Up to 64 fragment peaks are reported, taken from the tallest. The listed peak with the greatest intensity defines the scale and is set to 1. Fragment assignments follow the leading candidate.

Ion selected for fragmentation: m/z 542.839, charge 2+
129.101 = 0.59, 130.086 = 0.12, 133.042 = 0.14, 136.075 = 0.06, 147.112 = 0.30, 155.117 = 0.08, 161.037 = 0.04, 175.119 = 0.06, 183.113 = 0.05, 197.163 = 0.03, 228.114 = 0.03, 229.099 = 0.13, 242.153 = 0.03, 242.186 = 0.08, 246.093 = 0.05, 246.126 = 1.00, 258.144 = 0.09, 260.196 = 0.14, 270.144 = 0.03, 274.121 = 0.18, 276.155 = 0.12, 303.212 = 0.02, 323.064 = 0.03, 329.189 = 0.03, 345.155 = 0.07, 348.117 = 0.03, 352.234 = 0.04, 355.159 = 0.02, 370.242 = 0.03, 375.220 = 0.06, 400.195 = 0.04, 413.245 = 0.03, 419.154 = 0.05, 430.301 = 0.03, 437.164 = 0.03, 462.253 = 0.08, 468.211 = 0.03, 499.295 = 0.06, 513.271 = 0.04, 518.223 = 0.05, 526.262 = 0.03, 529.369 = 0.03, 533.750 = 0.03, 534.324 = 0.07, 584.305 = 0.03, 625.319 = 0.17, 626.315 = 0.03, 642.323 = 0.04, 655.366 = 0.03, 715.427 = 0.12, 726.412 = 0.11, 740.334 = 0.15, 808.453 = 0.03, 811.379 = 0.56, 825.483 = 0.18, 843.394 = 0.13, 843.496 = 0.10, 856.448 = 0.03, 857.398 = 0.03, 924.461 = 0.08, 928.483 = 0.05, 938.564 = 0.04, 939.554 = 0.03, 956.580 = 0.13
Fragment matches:
- y_1, 147.112
- y_2, 260.196
- y_4, 430.301
- y_5, 529.369
- y_7, 715.427
- y_8, 843.496
- y_9, 956.580
- b_2, 242.186
- b_3, 370.242
- b_6, 655.366
- b_7, 726.412
- b_8, 825.483
- b_8^2+, 413.245
- b_9, 938.564
- y_1-18, 129.101
- y_1-17, 130.086
- y_9-17, 939.554
- b_3-18, 352.234
- b_5-17^2+, 270.144
- b_8-17, 808.453
- p-17^2+, 534.324
Suggested sequence: KLQGEVAVLK (0.99)
Modifications: none
Molecular formula: C49H89N13O14
Backbone bonds with an ion: 8 of 9
From protein: VPS37 C-terminal domain-containing protein (vps-37, O44158)
Position in protein: 94-103
Measured neutral mass: 1083.663 Da
Order not shown by the fragments: G4-E5

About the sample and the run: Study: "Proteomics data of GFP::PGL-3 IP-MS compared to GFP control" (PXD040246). The sample under study is from Caenorhabditis elegans. Experimental condition: material: embryos; treatment: heat stress (26 °C); extract: GFP-Trap immunoprecipitation. Digestion of the proteins employed trypsin. Acquired on Orbitrap Exploris 480 with HCD.